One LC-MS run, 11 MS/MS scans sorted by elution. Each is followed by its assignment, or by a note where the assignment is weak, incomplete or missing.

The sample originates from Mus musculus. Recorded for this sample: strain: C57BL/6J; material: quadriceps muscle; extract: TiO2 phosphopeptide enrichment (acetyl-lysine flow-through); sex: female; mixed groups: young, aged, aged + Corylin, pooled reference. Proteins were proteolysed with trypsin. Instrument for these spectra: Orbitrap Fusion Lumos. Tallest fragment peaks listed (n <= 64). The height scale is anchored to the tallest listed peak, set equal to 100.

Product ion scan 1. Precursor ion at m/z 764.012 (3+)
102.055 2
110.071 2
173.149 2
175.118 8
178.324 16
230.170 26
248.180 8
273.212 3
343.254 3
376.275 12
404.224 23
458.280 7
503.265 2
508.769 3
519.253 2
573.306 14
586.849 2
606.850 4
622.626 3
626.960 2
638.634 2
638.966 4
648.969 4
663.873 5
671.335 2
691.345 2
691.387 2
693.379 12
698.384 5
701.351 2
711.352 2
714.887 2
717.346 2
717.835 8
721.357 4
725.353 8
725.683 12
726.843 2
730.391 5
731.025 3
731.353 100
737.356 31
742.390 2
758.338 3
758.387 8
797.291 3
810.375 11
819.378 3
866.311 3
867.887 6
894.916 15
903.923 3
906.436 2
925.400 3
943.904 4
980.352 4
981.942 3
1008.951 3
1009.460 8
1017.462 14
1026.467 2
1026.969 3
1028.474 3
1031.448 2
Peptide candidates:
1) [TMT6plex]-LDDGGAPK[TMT6plex]NS[Phospho]C[Methylthio]EDTGAR (confidence 99%)
Bonds covered: 10 of 16; Protein match: Succinate dehydrogenase assembly factor 1, mitochondrial (Sdhaf1, Q3U276)
Peak labels:
102.055 2 imm E
110.071 2 unknown
173.149 2 unknown
175.118 8 y1
178.324 16 unknown
230.170 26 intact tag
248.180 8 unknown
273.212 3 unknown
343.254 3 b1
376.275 12 unknown
404.224 23 y4
458.280 7 b2
503.265 2 unknown
508.769 3 unknown
519.253 2 y5
573.306 14 b3
586.849 2 unknown
606.850 4 b8^2
622.626 3 unknown
626.960 2 unknown
638.634 2 unknown
638.966 4 unknown
648.969 4 unknown
663.873 5 b9^2
671.335 2 unknown
691.345 2 unknown
691.387 2 unknown
693.379 12 unknown
698.384 5 b10-98^2
701.351 2 unknown
711.352 2 unknown
714.887 2 unknown
717.346 2 unknown
717.835 8 y11-98^2
721.357 4 unknown
725.353 8 unknown
725.683 12 unknown
726.843 2 unknown
730.391 5 a6
731.025 3 unknown
731.353 100 p-98^3
737.356 31 unknown
742.390 2 unknown
758.338 3 p-17^3
758.387 8 b6
797.291 3 y7
810.375 11 y14-98^2
819.378 3 unknown
866.311 3 y8-98
867.887 6 y15-98^2
894.916 15 b13-98^2
903.923 3 unknown
906.436 2 unknown
925.400 3 y16-98^2
943.904 4 b13^2
980.352 4 y9-98
981.942 3 unknown
1008.951 3 unknown
1009.460 8 b16-98^2
1017.462 14 unknown
1026.467 2 unknown
1026.969 3 unknown
1028.474 3 unknown
1031.448 2 unknown

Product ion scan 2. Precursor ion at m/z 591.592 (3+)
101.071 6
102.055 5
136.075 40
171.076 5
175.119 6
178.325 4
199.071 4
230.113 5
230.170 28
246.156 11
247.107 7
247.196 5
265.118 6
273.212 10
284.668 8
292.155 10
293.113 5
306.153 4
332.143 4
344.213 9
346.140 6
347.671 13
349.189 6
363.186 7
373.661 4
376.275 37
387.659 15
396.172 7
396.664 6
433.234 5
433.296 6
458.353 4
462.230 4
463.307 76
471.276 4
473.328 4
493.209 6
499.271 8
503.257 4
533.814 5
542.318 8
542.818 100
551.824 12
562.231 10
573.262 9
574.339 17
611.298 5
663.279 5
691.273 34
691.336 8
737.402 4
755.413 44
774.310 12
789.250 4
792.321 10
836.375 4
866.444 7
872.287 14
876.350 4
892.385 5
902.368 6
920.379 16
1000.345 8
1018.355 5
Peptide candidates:
1) [TMT6plex]-NC[Methylthio]S[Phospho]ETQYESK[TMT6plex] (confidence 99%)
Bonds covered: 6 of 9; Protein match: 14-3-3 protein gamma (Ywhag, P61982)
Peak labels:
101.071 6 imm Q
102.055 5 imm E
136.075 40 imm Y
171.076 5 unknown
175.119 6 unknown
178.325 4 unknown
199.071 4 unknown
230.113 5 int TQ
230.170 28 intact tag
246.156 11 unknown
247.107 7 unknown
247.196 5 unknown
265.118 6 int YE-28
273.212 10 unknown
284.668 8 unknown
292.155 10 unknown
293.113 5 int YE
306.153 4 unknown
332.143 4 unknown
344.213 9 b1
346.140 6 unknown
347.671 13 unknown
349.189 6 unknown
363.186 7 unknown
373.661 4 unknown
376.275 37 y1
387.659 15 unknown
396.172 7 unknown
396.664 6 unknown
433.234 5 y5-18^2
433.296 6 unknown
458.353 4 unknown
462.230 4 unknown
463.307 76 y2
471.276 4 unknown
473.328 4 unknown
493.209 6 b2
499.271 8 unknown
503.257 4 unknown
533.814 5 unknown
542.318 8 unknown
542.818 100 unknown
551.824 12 unknown
562.231 10 b3-98
573.262 9 unknown
574.339 17 y3-18
611.298 5 unknown
663.279 5 unknown
691.273 34 b4-98
691.336 8 unknown
737.402 4 y4-18
755.413 44 y4
774.310 12 unknown
789.250 4 b4
792.321 10 b5-98
836.375 4 unknown
866.444 7 y5-17
872.287 14 b5-18
876.350 4 unknown
892.385 5 unknown
902.368 6 unknown
920.379 16 b6-98
1000.345 8 b6-18
1018.355 5 b6

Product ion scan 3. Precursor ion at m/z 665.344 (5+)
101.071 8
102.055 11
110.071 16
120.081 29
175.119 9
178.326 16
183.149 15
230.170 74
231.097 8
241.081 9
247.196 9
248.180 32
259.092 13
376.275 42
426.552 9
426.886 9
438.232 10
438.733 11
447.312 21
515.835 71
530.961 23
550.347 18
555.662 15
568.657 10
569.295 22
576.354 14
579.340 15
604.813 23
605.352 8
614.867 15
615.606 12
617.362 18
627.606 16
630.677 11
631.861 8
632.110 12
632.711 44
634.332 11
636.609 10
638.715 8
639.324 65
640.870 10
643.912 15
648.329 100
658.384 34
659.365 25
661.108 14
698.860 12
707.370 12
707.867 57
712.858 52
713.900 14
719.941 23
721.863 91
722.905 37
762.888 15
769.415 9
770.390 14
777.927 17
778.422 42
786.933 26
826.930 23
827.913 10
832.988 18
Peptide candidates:
1) [TMT6plex]-ASREPHTEASFPLQESES[Phospho]PK[TMT6plex]EAK[TMT6plex] (confidence 98%)
Bonds covered: 11 of 22; Protein match: Syncoilin (Sync, Q9EPM5)
Peak labels:
101.071 8 imm Q
102.055 11 imm E
110.071 16 imm H
120.081 29 imm F
175.119 9 unknown
178.326 16 unknown
183.149 15 unknown
230.170 74 intact tag
231.097 8 int TE
241.081 9 unknown
247.196 9 unknown
248.180 32 unknown
259.092 13 unknown
376.275 42 y1
426.552 9 unknown
426.886 9 unknown
438.232 10 unknown
438.733 11 unknown
447.312 21 y2
515.835 71 y5^2
530.961 23 unknown
550.347 18 y6-98^2
555.662 15 unknown
568.657 10 unknown
569.295 22 b8^2
576.354 14 y3
579.340 15 unknown
604.813 23 b9^2
605.352 8 unknown
614.867 15 y7-98^2
615.606 12 unknown
617.362 18 unknown
627.606 16 unknown
630.677 11 unknown
631.861 8 unknown
632.110 12 unknown
632.711 44 unknown
634.332 11 unknown
636.609 10 unknown
638.715 8 unknown
639.324 65 b10-18^2
640.870 10 unknown
643.912 15 unknown
648.329 100 b10^2
658.384 34 y8-98^2
659.365 25 unknown
661.108 14 unknown
698.860 12 y8-17^2
707.370 12 y8^2
707.867 57 unknown
712.858 52 b11-18^2
713.900 14 unknown
719.941 23 unknown
721.863 91 b11^2
722.905 37 y9-98^2
762.888 15 y9-18^2
769.415 9 unknown
770.390 14 b12^2
777.927 17 unknown
778.422 42 unknown
786.933 26 y10-98^2
826.930 23 b13^2
827.913 10 unknown
832.988 18 unknown

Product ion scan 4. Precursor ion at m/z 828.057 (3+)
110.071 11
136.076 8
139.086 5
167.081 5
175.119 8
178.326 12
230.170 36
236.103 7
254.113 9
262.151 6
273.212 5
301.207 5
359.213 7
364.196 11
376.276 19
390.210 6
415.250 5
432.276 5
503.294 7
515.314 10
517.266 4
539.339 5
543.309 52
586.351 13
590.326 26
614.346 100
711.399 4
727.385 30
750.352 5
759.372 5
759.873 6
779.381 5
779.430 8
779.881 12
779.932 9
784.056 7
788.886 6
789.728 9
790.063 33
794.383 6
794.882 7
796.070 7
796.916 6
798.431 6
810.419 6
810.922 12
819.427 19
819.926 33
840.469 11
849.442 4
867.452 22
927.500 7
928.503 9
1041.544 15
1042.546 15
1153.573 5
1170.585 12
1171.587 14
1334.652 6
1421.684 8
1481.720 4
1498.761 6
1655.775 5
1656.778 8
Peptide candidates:
1) [TMT6plex]-AGGQAPSS[Phospho]PSYENSLHSLQSR (confidence 95%)
Bonds covered: 17 of 20
Peak labels:
110.071 11 imm H
136.076 8 imm Y
139.086 5 unknown
167.081 5 unknown
175.119 8 y1
178.326 12 unknown
230.170 36 intact tag
236.103 7 unknown
254.113 9 unknown
262.151 6 y2
273.212 5 a1
301.207 5 b1
359.213 7 unknown
364.196 11 y6^2
376.276 19 unknown
390.210 6 y3
415.250 5 b3
432.276 5 unknown
503.294 7 y4
515.314 10 a4
517.266 4 unknown
539.339 5 unknown
543.309 52 b4
586.351 13 a5
590.326 26 y5
614.346 100 b5
711.399 4 b6
727.385 30 y6
750.352 5 unknown
759.372 5 y13^2
759.873 6 y13^2 iso1
779.381 5 unknown
779.430 8 unknown
779.881 12 unknown
779.932 9 unknown
784.056 7 unknown
788.886 6 unknown
789.728 9 unknown
790.063 33 unknown
794.383 6 unknown
794.882 7 unknown
796.070 7 unknown
796.916 6 unknown
798.431 6 b7
810.419 6 unknown
810.922 12 unknown
819.427 19 unknown
819.926 33 unknown
840.469 11 y7
849.442 4 unknown
867.452 22 b8-98
927.500 7 y8
928.503 9 unknown
1041.544 15 y9
1042.546 15 y9 iso1
1153.573 5 unknown
1170.585 12 y10
1171.587 14 y10 iso1
1334.652 6 unknown
1421.684 8 unknown
1481.720 4 unknown
1498.761 6 unknown
1655.775 5 unknown
1656.778 8 unknown

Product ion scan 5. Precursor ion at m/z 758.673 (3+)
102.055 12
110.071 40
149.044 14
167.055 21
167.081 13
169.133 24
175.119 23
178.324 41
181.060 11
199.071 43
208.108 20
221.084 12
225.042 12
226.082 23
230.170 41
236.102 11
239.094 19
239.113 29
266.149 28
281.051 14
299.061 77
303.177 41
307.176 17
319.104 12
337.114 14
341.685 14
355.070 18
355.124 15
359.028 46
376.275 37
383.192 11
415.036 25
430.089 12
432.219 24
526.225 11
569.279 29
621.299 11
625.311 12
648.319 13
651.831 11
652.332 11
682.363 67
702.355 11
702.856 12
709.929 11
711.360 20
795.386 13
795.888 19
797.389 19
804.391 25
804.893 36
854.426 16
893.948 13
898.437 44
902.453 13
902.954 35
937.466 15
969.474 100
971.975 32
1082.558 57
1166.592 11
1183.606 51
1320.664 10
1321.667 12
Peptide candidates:
1) [Acetyl]-SSSS[Phospho]PVADTHTIATDLHEQR (confidence 65%)
2) [Acetyl]-SS[Phospho]SSPVADTHTIATDLHEQR (confidence 15%)
3) [Acetyl]-S[Phospho]SSSPVADTHTIATDLHEQR (confidence 10%)
4) [Acetyl]-SSS[Phospho]SPVADTHTIATDLHEQR (confidence 5%)
Same sequence; the site is what is uncertain.
Protein match: RIKEN cDNA 9330159F19 gene (9330159F19Rik, D3Z623)
Peak labels, taking the likeliest candidate:
102.055 12 a1
110.071 40 imm H
149.044 14 unknown
167.055 21 unknown
167.081 13 unknown
169.133 24 unknown
175.119 23 y1
178.324 41 unknown
181.060 11 unknown
199.071 43 b2-18
208.108 20 unknown
221.084 12 unknown
225.042 12 unknown
226.082 23 unknown
230.170 41 unknown
236.102 11 unknown
239.094 19 unknown
239.113 29 int TH
266.149 28 unknown
281.051 14 unknown
299.061 77 unknown
303.177 41 y2
307.176 17 unknown
319.104 12 unknown
337.114 14 unknown
341.685 14 y5^2
355.070 18 unknown
355.124 15 unknown
359.028 46 unknown
376.275 37 unknown
383.192 11 int PVAD
415.036 25 unknown
430.089 12 unknown
432.219 24 y3
526.225 11 unknown
569.279 29 y4
621.299 11 int PVADTH
625.311 12 unknown
648.319 13 unknown
651.831 11 y11-18^2
652.332 11 y11-18^2 iso1
682.363 67 y5
702.355 11 y12-18^2
702.856 12 y12-18^2 iso1
709.929 11 unknown
711.360 20 y12^2
795.386 13 y14-18^2
795.888 19 y14-18^2 iso1
797.389 19 y6
804.391 25 y14^2
804.893 36 y14^2 iso1
854.426 16 unknown
893.948 13 unknown
898.437 44 y7
902.453 13 y16^2
902.954 35 unknown
937.466 15 unknown
969.474 100 y8
971.975 32 unknown
1082.558 57 y9
1166.592 11 unknown
1183.606 51 y10
1320.664 10 y11
1321.667 12 y11 iso1

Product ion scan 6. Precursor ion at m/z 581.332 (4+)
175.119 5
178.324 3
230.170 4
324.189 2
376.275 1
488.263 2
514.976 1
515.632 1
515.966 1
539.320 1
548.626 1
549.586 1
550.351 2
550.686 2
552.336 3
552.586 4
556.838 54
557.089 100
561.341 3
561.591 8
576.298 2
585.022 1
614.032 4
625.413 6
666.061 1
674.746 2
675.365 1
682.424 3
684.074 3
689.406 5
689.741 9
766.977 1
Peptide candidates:
1) [TMT6plex]-NYS[Phospho]VGSRPLK[TMT6plex]PLSPLR (confidence 70%)
2) [TMT6plex]-NYSVGS[Phospho]RPLK[TMT6plex]PLSPLR (confidence 20%)
Same sequence; the site is what is uncertain.
Protein match: 6-phosphofructo-2-kinase/fructose-2,6-bisphosphatase 2 (Pfkfb2, P70265)
Peak labels, taking the likeliest candidate:
175.119 5 y1
178.324 3 unknown
230.170 4 intact tag
324.189 2 unknown
376.275 1 unknown
488.263 2 b7-98^2
514.976 1 unknown
515.632 1 unknown
515.966 1 unknown
539.320 1 unknown
548.626 1 unknown
549.586 1 unknown
550.351 2 y13^3
550.686 2 y13^3 iso1
552.336 3 unknown
552.586 4 unknown
556.838 54 p-98^4
557.089 100 p-98^4 iso1
561.341 3 unknown
561.591 8 unknown
576.298 2 b3-98
585.022 1 unknown
614.032 4 unknown
625.413 6 y9^2
666.061 1 unknown
674.746 2 unknown
675.365 1 b4-98
682.424 3 y6
684.074 3 unknown
689.406 5 unknown
689.741 9 unknown
766.977 1 y12-17^2

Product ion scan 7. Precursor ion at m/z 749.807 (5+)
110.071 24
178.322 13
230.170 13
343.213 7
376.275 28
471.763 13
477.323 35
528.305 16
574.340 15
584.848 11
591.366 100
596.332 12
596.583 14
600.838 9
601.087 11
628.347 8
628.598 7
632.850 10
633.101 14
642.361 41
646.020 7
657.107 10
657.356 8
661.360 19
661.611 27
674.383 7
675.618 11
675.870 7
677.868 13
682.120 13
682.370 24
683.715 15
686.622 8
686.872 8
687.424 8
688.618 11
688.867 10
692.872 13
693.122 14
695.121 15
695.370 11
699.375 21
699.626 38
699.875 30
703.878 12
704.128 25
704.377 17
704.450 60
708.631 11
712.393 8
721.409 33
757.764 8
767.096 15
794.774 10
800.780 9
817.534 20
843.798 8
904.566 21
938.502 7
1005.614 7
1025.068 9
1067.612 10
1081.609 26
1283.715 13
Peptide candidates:
1) [TMT6plex]-RVAEQELLDAS[Phospho]ERVQLLHTQNTSLINTK[TMT6plex] (confidence 99%)
Bonds covered: 12 of 27; Protein match: Myosin-4 (Myh4, Q5SX39)
Peak labels:
110.071 24 imm H
178.322 13 unknown
230.170 13 intact tag
343.213 7 b4^2
376.275 28 y1
471.763 13 b6^2
477.323 35 y2
528.305 16 b7^2
574.340 15 y3-17
584.848 11 b8^2
591.366 100 y3
596.332 12 unknown
596.583 14 unknown
600.838 9 unknown
601.087 11 unknown
628.347 8 unknown
628.598 7 unknown
632.850 10 unknown
633.101 14 unknown
642.361 41 b9^2
646.020 7 unknown
657.107 10 unknown
657.356 8 unknown
661.360 19 unknown
661.611 27 unknown
674.383 7 unknown
675.618 11 unknown
675.870 7 unknown
677.868 13 unknown
682.120 13 unknown
682.370 24 unknown
683.715 15 unknown
686.622 8 unknown
686.872 8 unknown
687.424 8 y4-17
688.618 11 unknown
688.867 10 unknown
692.872 13 unknown
693.122 14 unknown
695.121 15 unknown
695.370 11 unknown
699.375 21 unknown
699.626 38 unknown
699.875 30 unknown
703.878 12 unknown
704.128 25 unknown
704.377 17 unknown
704.450 60 y4
708.631 11 unknown
712.393 8 b11-98^2
721.409 33 unknown
757.764 8 unknown
767.096 15 unknown
794.774 10 unknown
800.780 9 unknown
817.534 20 y5
843.798 8 unknown
904.566 21 y6
938.502 7 unknown
1005.614 7 y7
1025.068 9 b16-98^2
1067.612 10 unknown
1081.609 26 b17-98^2
1283.715 13 b9

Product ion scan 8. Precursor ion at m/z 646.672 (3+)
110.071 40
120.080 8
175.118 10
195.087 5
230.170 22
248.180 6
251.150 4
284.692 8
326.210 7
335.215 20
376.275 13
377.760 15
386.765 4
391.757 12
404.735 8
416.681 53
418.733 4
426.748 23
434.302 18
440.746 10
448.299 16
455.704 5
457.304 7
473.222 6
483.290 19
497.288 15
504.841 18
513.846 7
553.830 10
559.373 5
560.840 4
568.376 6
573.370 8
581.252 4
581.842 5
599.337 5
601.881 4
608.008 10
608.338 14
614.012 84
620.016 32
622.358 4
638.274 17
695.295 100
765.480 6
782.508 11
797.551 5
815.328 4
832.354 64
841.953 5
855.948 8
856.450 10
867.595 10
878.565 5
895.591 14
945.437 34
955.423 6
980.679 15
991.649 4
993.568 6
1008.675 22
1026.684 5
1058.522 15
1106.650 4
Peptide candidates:
1) [TMT6plex]-RLS[Phospho]TLILHGGGTVC[Methylthio]R (confidence 95%)
Bonds covered: 7 of 14; Protein match: Telomeric repeat-binding factor 2-interacting protein 1 (Terf2ip, Q91VL8)
Peak labels:
110.071 40 imm H
120.080 8 unknown
175.118 10 y1
195.087 5 int HG
230.170 22 intact tag
248.180 6 unknown
251.150 4 int LH
284.692 8 b3-98^2
326.210 7 unknown
335.215 20 b4-98^2
376.275 13 unknown
377.760 15 unknown
386.765 4 unknown
391.757 12 b5-98^2
404.735 8 unknown
416.681 53 y8^2
418.733 4 unknown
426.748 23 unknown
434.302 18 unknown
440.746 10 b5^2
448.299 16 b6-98^2
455.704 5 unknown
457.304 7 unknown
473.222 6 y9^2
483.290 19 unknown
497.288 15 b6^2
504.841 18 b7-98^2
513.846 7 unknown
553.830 10 b7^2
559.373 5 unknown
560.840 4 unknown
568.376 6 b3-98
573.370 8 b8-98^2
581.252 4 y5
581.842 5 unknown
599.337 5 unknown
601.881 4 b9-98^2
608.008 10 unknown
608.338 14 unknown
614.012 84 p-98^3
620.016 32 unknown
622.358 4 b8^2
638.274 17 y6
695.295 100 y7
765.480 6 unknown
782.508 11 b5-98
797.551 5 unknown
815.328 4 y8-17
832.354 64 y8
841.953 5 unknown
855.948 8 unknown
856.450 10 unknown
867.595 10 unknown
878.565 5 unknown
895.591 14 b6-98
945.437 34 y9
955.423 6 unknown
980.679 15 unknown
991.649 4 unknown
993.568 6 b6
1008.675 22 b7-98
1026.684 5 unknown
1058.522 15 y10
1106.650 4 b7

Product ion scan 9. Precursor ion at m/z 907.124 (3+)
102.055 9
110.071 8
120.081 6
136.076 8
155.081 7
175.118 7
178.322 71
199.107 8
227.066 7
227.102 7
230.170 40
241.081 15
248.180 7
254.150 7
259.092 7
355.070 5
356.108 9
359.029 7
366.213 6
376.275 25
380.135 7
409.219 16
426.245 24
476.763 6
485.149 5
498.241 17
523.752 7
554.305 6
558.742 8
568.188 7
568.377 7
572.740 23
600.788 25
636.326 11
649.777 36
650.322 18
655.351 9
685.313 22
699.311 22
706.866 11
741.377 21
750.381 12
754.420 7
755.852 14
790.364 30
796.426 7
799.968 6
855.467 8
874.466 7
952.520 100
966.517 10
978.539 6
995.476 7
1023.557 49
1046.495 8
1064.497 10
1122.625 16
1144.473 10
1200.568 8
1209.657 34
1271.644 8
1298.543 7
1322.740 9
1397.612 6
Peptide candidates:
1) [TMT6plex]-RLS[Phospho]EEAC[Methylthio]PGVLSVAPTVTQPPGR (confidence 99%)
Bonds covered: 14 of 22; Protein match: A-kinase anchor protein 1, mitochondrial (Akap1, O08715)
Peak labels:
102.055 9 imm E
110.071 8 unknown
120.081 6 unknown
136.076 8 unknown
155.081 7 int PG
175.118 7 y1
178.322 71 unknown
199.107 8 int PT
227.066 7 unknown
227.102 7 unknown
230.170 40 intact tag
241.081 15 int EE-18
248.180 7 unknown
254.150 7 int PGV
259.092 7 int EE
355.070 5 unknown
356.108 9 unknown
359.029 7 unknown
366.213 6 unknown
376.275 25 unknown
380.135 7 unknown
409.219 16 y4-17
426.245 24 y4
476.763 6 y9^2
485.149 5 unknown
498.241 17 b6^2
523.752 7 b7-98^2
554.305 6 y5
558.742 8 unknown
568.188 7 unknown
568.377 7 b3-98
572.740 23 b7^2
600.788 25 b9-98^2
636.326 11 unknown
649.777 36 b9^2
650.322 18 b10-98^2
655.351 9 y6
685.313 22 unknown
699.311 22 b10^2
706.866 11 b11-98^2
741.377 21 unknown
750.381 12 b12-98^2
754.420 7 y7
755.852 14 b11^2
790.364 30 b12-18^2
796.426 7 unknown
799.968 6 unknown
855.467 8 y8
874.466 7 p-98^3
952.520 100 y9
966.517 10 unknown
978.539 6 unknown
995.476 7 b6
1023.557 49 y10
1046.495 8 b7-98
1064.497 10 unknown
1122.625 16 y11
1144.473 10 b7
1200.568 8 b9-98
1209.657 34 y12
1271.644 8 unknown
1298.543 7 b9
1322.740 9 y13
1397.612 6 b10

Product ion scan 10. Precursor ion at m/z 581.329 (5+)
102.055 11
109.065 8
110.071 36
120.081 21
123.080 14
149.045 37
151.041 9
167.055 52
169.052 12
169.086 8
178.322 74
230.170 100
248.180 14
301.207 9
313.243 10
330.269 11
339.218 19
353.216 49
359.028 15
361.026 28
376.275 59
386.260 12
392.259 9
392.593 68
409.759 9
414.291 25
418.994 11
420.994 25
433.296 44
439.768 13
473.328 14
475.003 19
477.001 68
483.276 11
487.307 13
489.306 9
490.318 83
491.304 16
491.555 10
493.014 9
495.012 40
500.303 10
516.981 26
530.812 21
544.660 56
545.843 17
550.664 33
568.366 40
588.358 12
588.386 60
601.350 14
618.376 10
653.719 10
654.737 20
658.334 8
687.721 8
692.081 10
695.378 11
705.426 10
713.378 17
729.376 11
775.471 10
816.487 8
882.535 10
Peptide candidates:
1) [TMT6plex]-ALPGHLK[TMT6plex]PFET[Phospho]LLSQNQGGK[TMT6plex] (confidence 65%)
2) [TMT6plex]-ALPGHLK[TMT6plex]PFETLLS[Phospho]QNQGGK[TMT6plex] (confidence 35%)
Same sequence; the site is what is uncertain.
Peak labels, taking the likeliest candidate:
102.055 11 imm E
109.065 8 unknown
110.071 36 imm H
120.081 21 imm F
123.080 14 unknown
149.045 37 unknown
151.041 9 unknown
167.055 52 unknown
169.052 12 unknown
169.086 8 unknown
178.322 74 unknown
230.170 100 intact tag
248.180 14 unknown
301.207 9 b1
313.243 10 unknown
330.269 11 unknown
339.218 19 unknown
353.216 49 b5^2
359.028 15 unknown
361.026 28 unknown
376.275 59 y1
386.260 12 unknown
392.259 9 unknown
392.593 68 b7^3
409.759 9 b6^2
414.291 25 b2
418.994 11 unknown
420.994 25 unknown
433.296 44 y2
439.768 13 unknown
473.328 14 unknown
475.003 19 unknown
477.001 68 unknown
483.276 11 unknown
487.307 13 unknown
489.306 9 unknown
490.318 83 y3
491.304 16 unknown
491.555 10 unknown
493.014 9 unknown
495.012 40 unknown
500.303 10 unknown
516.981 26 b10^3
530.812 21 unknown
544.660 56 unknown
545.843 17 unknown
550.664 33 unknown
568.366 40 b4
588.358 12 unknown
588.386 60 b7^2
601.350 14 y4-17
618.376 10 y4
653.719 10 unknown
654.737 20 unknown
658.334 8 unknown
687.721 8 unknown
692.081 10 unknown
695.378 11 unknown
705.426 10 b5
713.378 17 unknown
729.376 11 unknown
775.471 10 unknown
816.487 8 b11-98^2
882.535 10 unknown

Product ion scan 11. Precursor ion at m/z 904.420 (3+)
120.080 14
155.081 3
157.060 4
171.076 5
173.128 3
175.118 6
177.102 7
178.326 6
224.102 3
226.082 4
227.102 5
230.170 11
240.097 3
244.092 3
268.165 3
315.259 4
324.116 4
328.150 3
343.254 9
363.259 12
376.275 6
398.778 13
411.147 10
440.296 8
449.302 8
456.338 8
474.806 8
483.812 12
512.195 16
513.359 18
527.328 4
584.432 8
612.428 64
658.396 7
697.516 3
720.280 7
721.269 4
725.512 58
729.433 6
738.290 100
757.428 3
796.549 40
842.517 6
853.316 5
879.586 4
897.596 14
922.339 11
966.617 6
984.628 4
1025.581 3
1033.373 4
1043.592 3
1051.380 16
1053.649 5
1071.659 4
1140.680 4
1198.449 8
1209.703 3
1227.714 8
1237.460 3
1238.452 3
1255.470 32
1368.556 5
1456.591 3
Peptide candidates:
1) [TMT6plex]-LLGVLATSSSSLGFES[Phospho]DPETSC[Methylthio]R (confidence 99%)
Bonds covered: 15 of 22; Protein match: Uncharacterized protein C4orf54 homolog (E0CYV9)
Peak labels:
120.080 14 imm F
155.081 3 unknown
157.060 4 unknown
171.076 5 unknown
173.128 3 unknown
175.118 6 y1
177.102 7 unknown
178.326 6 unknown
224.102 3 unknown
226.082 4 unknown
227.102 5 int PE
230.170 11 intact tag
240.097 3 unknown
244.092 3 unknown
268.165 3 unknown
315.259 4 a1
324.116 4 y2
328.150 3 int PET
343.254 9 b1
363.259 12 unknown
376.275 6 unknown
398.778 13 unknown
411.147 10 y3
440.296 8 unknown
449.302 8 unknown
456.338 8 b2
474.806 8 unknown
483.812 12 unknown
512.195 16 y4
513.359 18 b3
527.328 4 unknown
584.432 8 a4
612.428 64 b4
658.396 7 unknown
697.516 3 a5
720.280 7 y6-18
721.269 4 y6-17
725.512 58 b5
729.433 6 unknown
738.290 100 y6
757.428 3 unknown
796.549 40 b6
842.517 6 unknown
853.316 5 y7
879.586 4 b7-18
897.596 14 b7
922.339 11 y8-98
966.617 6 b8-18
984.628 4 b8
1025.581 3 unknown
1033.373 4 unknown
1043.592 3 unknown
1051.380 16 y9-98
1053.649 5 b9-18
1071.659 4 b9
1140.680 4 b10-18
1198.449 8 y10-98
1209.703 3 unknown
1227.714 8 b11-18
1237.460 3 unknown
1238.452 3 unknown
1255.470 32 y11-98
1368.556 5 y12-98
1456.591 3 unknown